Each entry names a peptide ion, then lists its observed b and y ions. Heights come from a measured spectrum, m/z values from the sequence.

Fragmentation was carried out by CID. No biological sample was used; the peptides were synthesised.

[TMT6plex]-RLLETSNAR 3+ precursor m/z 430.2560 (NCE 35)
175.119	21	y1
193.639	12	b1++
224.119	1	y4++
246.156	8	y2
250.181	5	b2++
274.643	5	y5++
306.723	7	b3++
339.164	2	y6++
360.199	12	y3
371.245	43	b4++
386.271	19	b1
395.706	14	y7++
421.768	44	b5++
447.231	35	y4
452.248	4	y8++
465.285	18	b6++
499.355	8	b2
522.306	100	b7++
548.279	60	y5
557.825	70	b8++
612.439	4	b3
677.321	15	y6
790.405	4	y7
903.489	2	y8

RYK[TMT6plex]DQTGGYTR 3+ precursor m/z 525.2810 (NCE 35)
175.119	3	y1
339.218	2	b3++
396.732	100	b4++
439.230	2	y3
460.761	2	b5++
496.251	1	y4
511.285	13	b6++
553.273	2	y5
568.307	3	b8++
627.836	2	y9++
649.838	8	b9++
654.321	2	y6
677.430	1	b3
700.362	12	b10++
709.367	21	y10++
782.379	33	y7

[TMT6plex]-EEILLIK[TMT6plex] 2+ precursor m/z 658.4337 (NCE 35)
358.268	3	y4++
359.213	34	b1
376.276	89	y1
488.255	95	b2
489.360	91	y2
601.339	77	b3
602.444	80	y3
714.424	93	b4
715.528	97	y4
827.508	100	b5
828.612	80	y5
940.592	59	b6
957.655	39	y6

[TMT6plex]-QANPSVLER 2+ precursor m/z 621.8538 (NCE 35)
175.119	5	y1
304.162	4	y2
350.703	1	y6++
358.229	49	b1
407.725	5	y7++
417.246	11	y3
429.266	29	b2
516.314	6	y4
543.309	79	b3
603.346	21	y5
640.362	6	b4
700.399	61	y6
727.394	19	b5
814.442	35	y7
826.462	59	b6
885.479	79	y8
939.546	34	b7
1068.589	100	b8

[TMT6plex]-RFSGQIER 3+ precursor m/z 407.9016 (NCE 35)
175.119	33	y1
193.639	5	b1++
209.126	2	y3++
267.173	4	b2++
273.156	2	y4++
301.666	4	y5++
304.162	11	y2
310.690	6	b3++
339.200	5	b4++
345.182	4	y6++
386.271	18	b1
403.230	7	b5++
417.246	17	y3
418.717	4	y7++
459.772	22	b6++
524.293	100	b7++
533.340	31	b2
545.304	6	y4
602.326	10	y5
677.393	3	b4
689.358	3	y6
805.452	3	b5
836.426	2	y7
918.536	1	b6

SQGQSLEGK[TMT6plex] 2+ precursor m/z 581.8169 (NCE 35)
216.098	12	b2
273.119	5	b3
376.276	17	y1
381.732	3	y5++
401.178	11	b4
433.297	97	y2
445.761	5	y6++
474.272	15	y7++
488.210	9	b5
538.301	7	y8++
562.340	100	y3
601.294	12	b6
675.424	33	y4
730.337	19	b7
762.456	52	y5
787.358	3	b8
890.514	5	y6
947.536	28	y7

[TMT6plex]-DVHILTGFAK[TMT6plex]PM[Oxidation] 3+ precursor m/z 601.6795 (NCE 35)
263.106	13	y2
291.166	2	b3++
345.197	1	b1
347.708	4	b4++
404.250	5	b5++
454.774	6	b6++
483.285	5	b7++
556.819	4	b8++
581.324	5	b3
592.337	5	b9++
620.364	5	y3
691.401	5	y4
694.409	2	b4
770.966	100	b10++
807.493	1	b5
838.469	2	y5
895.491	3	y6
996.539	3	y7